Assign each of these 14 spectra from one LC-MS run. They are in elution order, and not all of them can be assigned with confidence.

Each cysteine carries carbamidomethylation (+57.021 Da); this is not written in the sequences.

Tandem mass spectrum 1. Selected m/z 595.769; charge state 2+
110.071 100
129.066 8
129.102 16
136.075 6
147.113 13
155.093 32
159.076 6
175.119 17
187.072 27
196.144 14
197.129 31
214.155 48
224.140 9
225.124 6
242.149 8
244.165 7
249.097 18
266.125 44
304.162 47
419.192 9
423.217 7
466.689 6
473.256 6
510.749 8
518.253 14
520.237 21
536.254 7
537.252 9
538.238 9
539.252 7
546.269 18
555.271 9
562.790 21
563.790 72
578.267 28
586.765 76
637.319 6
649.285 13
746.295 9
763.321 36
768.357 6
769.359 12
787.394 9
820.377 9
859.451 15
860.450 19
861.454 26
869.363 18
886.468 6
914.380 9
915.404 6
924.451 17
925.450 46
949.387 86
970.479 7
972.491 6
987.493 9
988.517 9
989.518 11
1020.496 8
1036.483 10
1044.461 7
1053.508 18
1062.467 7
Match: QIGENETDER
Reliability: confident
Other contenders: n/a
PTMs: none | Intensity explained: 34% | Bond coverage: 8 of 9 | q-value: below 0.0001
Interpreted peaks: y1+ (175.12), a2+ (214.16), b2-H2O+ (224.14), b2-NH3+ (225.12), b2+ (242.15), y2+ (304.16), y3+ (419.19), y8-NH3++ (466.69), y4+ (520.24), p-H2O++ (586.77), y5+ (649.29), y6-NH3+ (746.30), y6+ (763.32), b8-H2O+ (869.36), y8+ (949.39), y9-H2O+ (1044.46), y9+ (1062.47)

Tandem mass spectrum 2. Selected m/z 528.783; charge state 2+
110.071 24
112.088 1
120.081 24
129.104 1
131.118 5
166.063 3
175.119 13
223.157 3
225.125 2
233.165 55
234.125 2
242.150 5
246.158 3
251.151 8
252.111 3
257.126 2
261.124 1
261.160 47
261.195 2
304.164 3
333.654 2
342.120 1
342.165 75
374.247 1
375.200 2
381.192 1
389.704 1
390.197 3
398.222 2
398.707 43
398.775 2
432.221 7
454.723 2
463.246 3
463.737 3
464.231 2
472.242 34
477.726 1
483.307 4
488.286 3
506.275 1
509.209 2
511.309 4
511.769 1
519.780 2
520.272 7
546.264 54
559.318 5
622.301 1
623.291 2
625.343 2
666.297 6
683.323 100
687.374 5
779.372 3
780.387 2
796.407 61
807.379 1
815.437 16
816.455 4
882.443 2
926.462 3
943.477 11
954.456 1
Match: LFIHNQER
Reliability: confident
Other contenders: n/a
PTMs: none | Intensity explained: 87% | Bond coverage: 7 of 7 | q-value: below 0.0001
Interpreted peaks: imm(H) (110.07), imm(R-NH3) (112.09), imm(F) (120.08), y1+ (175.12), int(IH-CO) (223.16), a2+ (233.17), int(IH) (251.15), int(HN) (252.11), b2+ (261.16), y2+ (304.16), y5-NH3++ (333.65), y5++ (342.17), b3+ (374.25), y6-H2O++ (389.70), y6-NH3++ (390.20), int(FIH) (398.22), y6++ (398.71), y3+ (432.22), y7++ (472.24), a4+ (483.31), int(HNQE) (509.21), b4+ (511.31), p-H2O++ (519.78), p-NH3++ (520.27), y4+ (546.26), b5+ (625.34), y5-NH3+ (666.30), y5+ (683.32), y6+ (796.41), b7+ (882.44), y7+ (943.48)

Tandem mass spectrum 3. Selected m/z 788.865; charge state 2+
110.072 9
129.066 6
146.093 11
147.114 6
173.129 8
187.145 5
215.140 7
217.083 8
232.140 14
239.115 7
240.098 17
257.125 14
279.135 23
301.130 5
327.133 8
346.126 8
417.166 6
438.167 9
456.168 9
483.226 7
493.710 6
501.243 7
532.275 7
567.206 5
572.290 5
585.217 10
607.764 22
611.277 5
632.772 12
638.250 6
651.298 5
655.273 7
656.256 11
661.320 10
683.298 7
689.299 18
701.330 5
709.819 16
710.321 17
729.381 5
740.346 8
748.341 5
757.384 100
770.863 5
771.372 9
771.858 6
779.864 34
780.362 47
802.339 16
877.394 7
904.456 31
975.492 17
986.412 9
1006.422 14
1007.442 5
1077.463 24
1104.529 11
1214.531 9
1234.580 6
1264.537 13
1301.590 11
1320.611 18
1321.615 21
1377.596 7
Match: QQSEEAFPQEQQK
Reliability: confident
Other contenders: n/a
PTMs: none | Intensity explained: 52% | Bond coverage: 7 of 12 | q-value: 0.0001
Interpreted peaks: y1+ (147.11), int(SE) (217.08), b2-H2O+ (239.12), b2-NH3+ (240.10), b2+ (257.13), b3-NH3+ (327.13), int(SEE) (346.13), int(SEEA) (417.17), b4-NH3+ (456.17), y4+ (532.28), b5-NH3+ (585.22), int(PQEQQ) (611.28), b6-H2O+ (655.27), b6-NH3+ (656.26), y6+ (757.38), p-H2O++ (779.86), p-NH3++ (780.36), b7-H2O+ (802.34), y7+ (904.46), y8+ (975.49), y9+ (1104.53), y11+ (1320.61), y11+ iso1 (1321.62)

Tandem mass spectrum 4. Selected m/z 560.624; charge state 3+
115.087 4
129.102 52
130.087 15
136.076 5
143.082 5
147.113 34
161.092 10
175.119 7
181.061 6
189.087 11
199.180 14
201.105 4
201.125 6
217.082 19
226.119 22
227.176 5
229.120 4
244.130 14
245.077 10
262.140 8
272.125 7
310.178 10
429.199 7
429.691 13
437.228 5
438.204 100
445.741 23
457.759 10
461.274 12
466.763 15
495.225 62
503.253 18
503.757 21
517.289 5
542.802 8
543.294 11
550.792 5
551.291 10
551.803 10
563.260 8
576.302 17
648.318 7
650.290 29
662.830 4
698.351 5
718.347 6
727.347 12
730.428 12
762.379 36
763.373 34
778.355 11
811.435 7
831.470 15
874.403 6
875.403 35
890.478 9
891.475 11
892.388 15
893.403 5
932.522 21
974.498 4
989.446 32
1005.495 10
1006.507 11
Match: IIEIAACHSAHTSAAK
Reliability: possible
Other contenders: n/a
Interpreted peaks: y1-H2O+ (129.10), y1-NH3+ (130.09), y1+ (147.11), a2+ (199.18), y2-NH3+ (201.13), b2+ (227.18), y13++ (662.83), y14-H2O++ (718.35), y14++ (727.35)
Probably mixed in: STTTGHLIYK/2 at m/z 560.80, with b2+ (189.09), y2+ (310.18), b7+ (698.35), y6+ (730.43), b8+ (811.44), y7+ (831.47), y8+ (932.52), b9+ (974.50)

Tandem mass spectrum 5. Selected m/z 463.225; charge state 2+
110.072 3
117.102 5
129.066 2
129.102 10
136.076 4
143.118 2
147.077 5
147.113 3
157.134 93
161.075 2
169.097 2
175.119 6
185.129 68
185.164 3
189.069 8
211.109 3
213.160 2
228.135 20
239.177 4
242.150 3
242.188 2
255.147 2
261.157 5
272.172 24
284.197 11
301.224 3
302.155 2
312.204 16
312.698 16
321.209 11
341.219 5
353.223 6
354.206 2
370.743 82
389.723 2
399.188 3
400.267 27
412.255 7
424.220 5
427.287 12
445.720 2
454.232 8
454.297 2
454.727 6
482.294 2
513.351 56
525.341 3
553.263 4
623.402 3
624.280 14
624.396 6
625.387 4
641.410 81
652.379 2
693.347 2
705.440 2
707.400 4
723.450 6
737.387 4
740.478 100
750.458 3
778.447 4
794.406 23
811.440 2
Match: MGIAEYNK
Reliability: probable
Other contenders: n/a
PTMs: none | Intensity explained: 8% | Bond coverage: 7 of 7 | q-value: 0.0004
Interpreted peaks: y1-H2O+ (129.10), imm(Y) (136.08), y1+ (147.11), a2+ (161.08), b2+ (189.07), y2+ (261.16), b3+ (302.16), y3+ (424.22), y4+ (553.26), y6+ (737.39), y7+ (794.41)
Probably mixed in: AIVQLKPR/2 at m/z 462.80, with y1+ (175.12), b2+ (185.13), y2+ (272.17), b3+ (284.20), y3+ (400.27), b4+ (412.26), y4+ (513.35), b5+ (525.34), y5+ (641.41), y6+ (740.48)

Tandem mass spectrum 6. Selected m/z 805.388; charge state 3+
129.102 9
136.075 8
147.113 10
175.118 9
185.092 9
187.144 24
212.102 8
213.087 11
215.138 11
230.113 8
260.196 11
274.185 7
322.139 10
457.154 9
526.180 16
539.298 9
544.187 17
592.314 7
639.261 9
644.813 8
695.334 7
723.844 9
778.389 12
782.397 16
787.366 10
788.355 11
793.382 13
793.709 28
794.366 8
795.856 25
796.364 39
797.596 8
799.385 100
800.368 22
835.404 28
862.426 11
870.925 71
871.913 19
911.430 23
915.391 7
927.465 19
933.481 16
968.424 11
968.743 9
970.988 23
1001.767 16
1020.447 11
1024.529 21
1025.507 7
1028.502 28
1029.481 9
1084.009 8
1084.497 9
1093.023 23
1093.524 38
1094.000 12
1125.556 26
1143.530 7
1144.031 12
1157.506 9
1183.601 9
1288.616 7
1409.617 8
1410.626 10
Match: QTEDSLANEQDHLASKEEELK
Reliability: confident
Other contenders: n/a
PTMs: none | Intensity explained: 48% | Bond coverage: 12 of 20 | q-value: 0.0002
Interpreted peaks: y1-H2O+ (129.10), y1+ (147.11), b2-H2O+ (212.10), b2-NH3+ (213.09), b2+ (230.11), y2+ (260.20), b4-NH3+ (457.15), b5-NH3+ (544.19), y10++ (592.31), y13++ (778.39), p-H2O+++ (799.39), y14++ (835.40), y15-NH3++ (862.43), y15++ (870.93), y16++ (927.47), y8+ (933.48), y17++ (970.99), y18++ (1028.50), y19-H2O++ (1084.01), y19-NH3++ (1084.50), y19++ (1093.02), y19++ iso1 (1093.52), y20++ (1143.53), y20++ iso1 (1144.03)

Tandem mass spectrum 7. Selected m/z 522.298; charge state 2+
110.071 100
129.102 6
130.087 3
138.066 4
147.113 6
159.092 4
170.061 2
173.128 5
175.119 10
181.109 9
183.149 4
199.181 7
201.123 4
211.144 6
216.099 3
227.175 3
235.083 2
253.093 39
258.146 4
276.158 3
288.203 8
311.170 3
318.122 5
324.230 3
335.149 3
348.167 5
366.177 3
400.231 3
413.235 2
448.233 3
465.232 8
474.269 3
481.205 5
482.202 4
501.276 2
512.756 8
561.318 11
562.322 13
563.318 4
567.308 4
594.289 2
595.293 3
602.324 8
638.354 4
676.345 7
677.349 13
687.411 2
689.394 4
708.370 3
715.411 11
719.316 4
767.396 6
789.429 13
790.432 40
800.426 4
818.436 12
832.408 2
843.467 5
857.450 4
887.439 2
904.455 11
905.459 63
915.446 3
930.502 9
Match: ISQLQADLR
Reliability: probable
Other contenders: n/a
PTMs: none | Intensity explained: 12% | Bond coverage: 7 of 8 | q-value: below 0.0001
Interpreted peaks: a2+ (173.13), y1+ (175.12), b2+ (201.12), y2+ (288.20), b3-H2O+ (311.17), y7-H2O++ (413.24), y4+ (474.27), y5+ (602.32), y6+ (715.41), y7+ (843.47), y8+ (930.50)
Probably mixed in: HDLDLICR/2 at m/z 521.26, with b2+ (253.09), y2+ (335.15), b3+ (366.18), y3+ (448.23), b4+ (481.21), y4+ (561.32), b5+ (594.29), y5+ (676.35), y6+ (789.43), y7+ (904.46)

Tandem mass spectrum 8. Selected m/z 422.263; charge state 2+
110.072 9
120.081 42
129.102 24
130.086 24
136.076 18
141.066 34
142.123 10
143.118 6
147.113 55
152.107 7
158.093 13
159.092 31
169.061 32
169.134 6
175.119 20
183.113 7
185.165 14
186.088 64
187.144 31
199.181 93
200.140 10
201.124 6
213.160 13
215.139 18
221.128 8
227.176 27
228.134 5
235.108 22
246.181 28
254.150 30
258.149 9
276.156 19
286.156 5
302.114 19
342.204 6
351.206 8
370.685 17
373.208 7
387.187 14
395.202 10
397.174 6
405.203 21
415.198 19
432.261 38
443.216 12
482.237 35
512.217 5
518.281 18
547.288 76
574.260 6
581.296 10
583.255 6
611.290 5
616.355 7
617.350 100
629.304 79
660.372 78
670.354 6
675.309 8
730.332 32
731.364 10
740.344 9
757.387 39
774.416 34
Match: LIVIEEK
Reliability: confident
Other contenders: n/a
PTMs: none | Intensity explained: 28% | Bond coverage: 5 of 6 | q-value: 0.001
Interpreted peaks: y1-H2O+ (129.10), y1-NH3+ (130.09), y1+ (147.11), a2+ (199.18), b2+ (227.18), y2-H2O+ (258.15), y2+ (276.16), int(VIE) (342.20), y3-H2O+ (387.19), y3+ (405.20), y4+ (518.28), y5+ (617.35)
Probably mixed in: ANIDWVK/2 at m/z 423.23, with b2+ (186.09), y2+ (246.18), y3+ (432.26), y4+ (547.29), y5+ (660.37), y6+ (774.42)

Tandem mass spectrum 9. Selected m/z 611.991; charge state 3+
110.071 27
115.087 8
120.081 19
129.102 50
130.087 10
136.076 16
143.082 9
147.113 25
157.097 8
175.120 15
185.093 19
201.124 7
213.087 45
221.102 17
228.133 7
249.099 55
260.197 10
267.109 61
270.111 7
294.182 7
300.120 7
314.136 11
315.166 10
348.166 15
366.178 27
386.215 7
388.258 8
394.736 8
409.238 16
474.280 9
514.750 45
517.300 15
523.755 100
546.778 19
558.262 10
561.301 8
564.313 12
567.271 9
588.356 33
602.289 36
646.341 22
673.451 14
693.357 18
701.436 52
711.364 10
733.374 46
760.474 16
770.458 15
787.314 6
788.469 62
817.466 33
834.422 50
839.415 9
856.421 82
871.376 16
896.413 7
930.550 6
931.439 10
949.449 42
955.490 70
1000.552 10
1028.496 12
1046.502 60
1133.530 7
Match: KVFVGGLSPDTSEEQIK
Reliability: confident
Other contenders: n/a
PTMs: none | Intensity explained: 57% | Bond coverage: 11 of 16 | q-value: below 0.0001
Interpreted peaks: imm(F) (120.08), y1-H2O+ (129.10), y1-NH3+ (130.09), y1+ (147.11), int(VG) (157.10), int(SP) (185.09), int(LS) (201.12), int(PD) (213.09), int(GGL) (228.13), y2+ (260.20), int(SPD) (300.12), int(PDT) (314.14), int(GGLS) (315.17), y3+ (388.26), b8++ (394.74), y9-H2O++ (514.75), y4+ (517.30), y9++ (523.76), y10-H2O++ (558.26), y10++ (567.27), b6+ (588.36), y5+ (646.34), b7+ (701.44), y6+ (733.37), a8+ (760.47), b8-H2O+ (770.46), b8+ (788.47), y7+ (834.42), y8-H2O+ (931.44), y8+ (949.45), b10+ (1000.55), y9-H2O+ (1028.50), y9+ (1046.50), y10+ (1133.53)

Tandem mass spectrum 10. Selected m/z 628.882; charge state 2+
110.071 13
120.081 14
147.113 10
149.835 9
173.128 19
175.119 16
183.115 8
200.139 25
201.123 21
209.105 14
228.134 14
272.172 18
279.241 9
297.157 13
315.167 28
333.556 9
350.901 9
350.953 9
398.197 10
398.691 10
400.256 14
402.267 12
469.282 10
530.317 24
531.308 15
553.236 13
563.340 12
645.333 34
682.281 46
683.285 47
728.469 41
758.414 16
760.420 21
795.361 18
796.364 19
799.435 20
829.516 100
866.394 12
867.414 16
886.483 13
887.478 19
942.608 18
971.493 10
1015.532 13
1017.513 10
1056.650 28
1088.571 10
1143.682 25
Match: ISNLTVVQAAIK
Reliability: confident
Other contenders: n/a
PTMs: none | Intensity explained: 37% | Bond coverage: 7 of 11 | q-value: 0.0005
Interpreted peaks: y1+ (147.11), a2+ (173.13), b2-H2O+ (183.12), b2+ (201.12), b3-H2O+ (297.16), b3+ (315.17), y4+ (402.27), y11-H2O++ (563.34), y7+ (728.47), y8+ (829.52), y9+ (942.61), y10+ (1056.65), y11+ (1143.68)

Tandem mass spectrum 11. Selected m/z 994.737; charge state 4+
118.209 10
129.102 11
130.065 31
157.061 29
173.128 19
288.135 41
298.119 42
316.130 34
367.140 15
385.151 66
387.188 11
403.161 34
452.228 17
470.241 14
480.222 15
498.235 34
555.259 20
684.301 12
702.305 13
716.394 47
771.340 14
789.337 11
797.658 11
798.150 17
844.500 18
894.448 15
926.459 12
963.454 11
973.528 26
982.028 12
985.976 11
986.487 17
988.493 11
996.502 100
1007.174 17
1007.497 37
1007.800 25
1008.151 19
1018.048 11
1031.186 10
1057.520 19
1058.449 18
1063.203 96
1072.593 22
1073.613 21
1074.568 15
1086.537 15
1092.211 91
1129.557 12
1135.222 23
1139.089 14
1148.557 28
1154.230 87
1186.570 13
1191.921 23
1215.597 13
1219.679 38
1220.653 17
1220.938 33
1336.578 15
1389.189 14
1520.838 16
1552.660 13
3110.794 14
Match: EWSLGESPAGGEEQDKQNANSQLSTLFVEKPQTGSVK
Reliability: probable
Other contenders: n/a
PTMs: none | Intensity explained: 57% | Bond coverage: 15 of 36 | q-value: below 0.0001
Interpreted peaks: y1-H2O+ (129.10), a2+ (288.14), b2-H2O+ (298.12), b2+ (316.13), b3-H2O+ (385.15), int(SLGE) (387.19), b3+ (403.16), b4-H2O+ (498.24), b5-H2O+ (555.26), b6-H2O+ (684.30), b6+ (702.31), y7+ (716.39), b7-H2O+ (771.34), b7+ (789.34), y8+ (844.50), y9+ (973.53), y18++ (982.03), y28+++ (1007.17), y30+++ (1063.20), y10+ (1072.59), y20++ (1074.57), y31+++ (1092.21), y32+++ (1135.22), y33+++ (1154.23), y34+++ (1191.92), y11+ (1219.68), y35+++ (1220.94), y14+ (1520.84)

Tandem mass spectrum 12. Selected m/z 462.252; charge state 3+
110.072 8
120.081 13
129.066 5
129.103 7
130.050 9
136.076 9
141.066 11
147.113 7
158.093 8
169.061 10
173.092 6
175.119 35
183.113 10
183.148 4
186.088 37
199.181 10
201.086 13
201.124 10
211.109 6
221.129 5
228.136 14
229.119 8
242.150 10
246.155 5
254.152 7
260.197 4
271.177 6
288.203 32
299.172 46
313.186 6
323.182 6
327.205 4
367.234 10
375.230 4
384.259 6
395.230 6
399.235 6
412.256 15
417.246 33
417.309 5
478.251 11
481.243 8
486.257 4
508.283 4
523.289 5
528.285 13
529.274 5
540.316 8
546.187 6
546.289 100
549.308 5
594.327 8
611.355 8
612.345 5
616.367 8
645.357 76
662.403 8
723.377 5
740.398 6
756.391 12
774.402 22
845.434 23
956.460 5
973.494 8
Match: ANLLQAEVEELR
Reliability: confident
Other contenders: n/a
PTMs: none | Intensity explained: 74% | Bond coverage: 10 of 11 | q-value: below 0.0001
Interpreted peaks: a2+ (158.09), b2-NH3+ (169.06), int(AE-CO) (173.09), y1+ (175.12), b2+ (186.09), int(AE) (201.09), int(EV-CO) (201.12), int(EV-H2O) (211.11), int(NL) (228.14), int(EV) (229.12), int(LQ) (242.15), a3+ (271.18), y2+ (288.20), b3+ (299.17), int(LQA) (313.19), y5++ (323.18), a4+ (384.26), b4-NH3+ (395.23), y3-H2O+ (399.24), b4+ (412.26), y3+ (417.25), y8-H2O++ (478.25), b5-NH3+ (523.29), b5+ (540.32), y4+ (546.29), b6-NH3+ (594.33), b6+ (611.36), y5+ (645.36), b7+ (740.40), y6-H2O+ (756.39), y6+ (774.40), y7+ (845.43), y8-NH3+ (956.46), y8+ (973.49)

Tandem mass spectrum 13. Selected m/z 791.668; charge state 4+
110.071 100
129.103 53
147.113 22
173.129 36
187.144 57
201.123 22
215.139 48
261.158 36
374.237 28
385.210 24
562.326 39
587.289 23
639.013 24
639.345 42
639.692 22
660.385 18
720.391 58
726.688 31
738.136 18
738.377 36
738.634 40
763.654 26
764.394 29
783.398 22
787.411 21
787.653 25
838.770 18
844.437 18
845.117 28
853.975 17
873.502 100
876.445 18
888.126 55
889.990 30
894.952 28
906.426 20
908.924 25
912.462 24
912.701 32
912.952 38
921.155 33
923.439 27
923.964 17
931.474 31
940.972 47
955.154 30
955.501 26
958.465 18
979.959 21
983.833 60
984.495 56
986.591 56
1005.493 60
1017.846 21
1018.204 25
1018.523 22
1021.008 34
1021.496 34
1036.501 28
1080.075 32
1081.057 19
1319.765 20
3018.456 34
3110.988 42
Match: LTSTVMEKDPFHANCLPVHIGTLVELNK
Reliability: probable
Other contenders: n/a
PTMs: only the fixed ones | Intensity explained: 56% | Bond coverage: 15 of 27 | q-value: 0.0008
Interpreted peaks: imm(H) (110.07), y1-H2O+ (129.10), y1+ (147.11), int(TV-CO) (173.13), a2+ (187.14), int(TV) (201.12), b2+ (215.14), y2+ (261.16), y3+ (374.24), b4-H2O+ (385.21), y10++ (562.33), y17+++ (639.01), y17+++ iso1 (639.35), y12++ (660.39), y19+++ (720.39), b19+++ (726.69), b20+++ (764.39), b21+++ (783.40), p-NH3++++ (787.41), y22+++ (844.44), y15++ (853.98), y8+ (873.50), y23+++ (888.13), y24+++ (921.16), y26+++ (983.83), y9+ (986.59), b9+ (1005.49), b18++ (1021.01), y19++ (1080.08), y12+ (1319.77)

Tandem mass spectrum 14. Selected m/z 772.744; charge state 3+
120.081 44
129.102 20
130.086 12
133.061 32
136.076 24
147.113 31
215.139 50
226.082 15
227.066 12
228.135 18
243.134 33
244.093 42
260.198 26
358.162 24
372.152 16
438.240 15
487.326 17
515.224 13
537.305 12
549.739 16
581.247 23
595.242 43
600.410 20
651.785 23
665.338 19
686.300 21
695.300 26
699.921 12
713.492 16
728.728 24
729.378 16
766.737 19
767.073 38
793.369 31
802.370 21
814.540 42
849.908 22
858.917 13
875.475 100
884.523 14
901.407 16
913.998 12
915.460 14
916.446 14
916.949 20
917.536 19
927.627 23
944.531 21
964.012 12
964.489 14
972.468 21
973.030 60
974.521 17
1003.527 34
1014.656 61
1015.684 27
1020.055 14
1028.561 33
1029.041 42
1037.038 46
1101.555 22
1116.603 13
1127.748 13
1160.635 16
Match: DQQGPHTHQCLSLTLLNLLK
Reliability: confident
Other contenders: n/a
PTMs: only the fixed ones | Intensity explained: 54% | Bond coverage: 15 of 19 | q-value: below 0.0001
Interpreted peaks: y1-H2O+ (129.10), y1-NH3+ (130.09), y1+ (147.11), int(LT) (215.14), b2-H2O+ (226.08), b2-NH3+ (227.07), int(LN) (228.14), b2+ (244.09), y2+ (260.20), b3+ (372.15), y4+ (487.33), b9++ (515.22), b10++ (595.24), y5+ (600.41), b11++ (651.79), b12-H2O++ (686.30), b12++ (695.30), y6+ (713.49), p-H2O+++ (766.74), p-NH3+++ (767.07), b14-H2O++ (793.37), b14++ (802.37), y7+ (814.54), b15-H2O++ (849.91), b15++ (858.92), b8+ (901.41), b16++ (915.46), y8+ (927.63), y16++ (944.53), b17++ (972.47), y17++ (973.03), y9+ (1014.66), y18-NH3++ (1028.56), y10+ (1127.75)

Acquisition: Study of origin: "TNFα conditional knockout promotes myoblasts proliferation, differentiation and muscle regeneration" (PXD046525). The origin of the sample is Mus musculus. Recorded for this sample: material: primary myoblasts; genotype: floxed control (Tnf flox); time: 2 days differentiation; extract: nuclear protein fraction. The peptides result from digestion with trypsin. How were the spectra acquired? On Orbitrap Exploris 480, using HCD.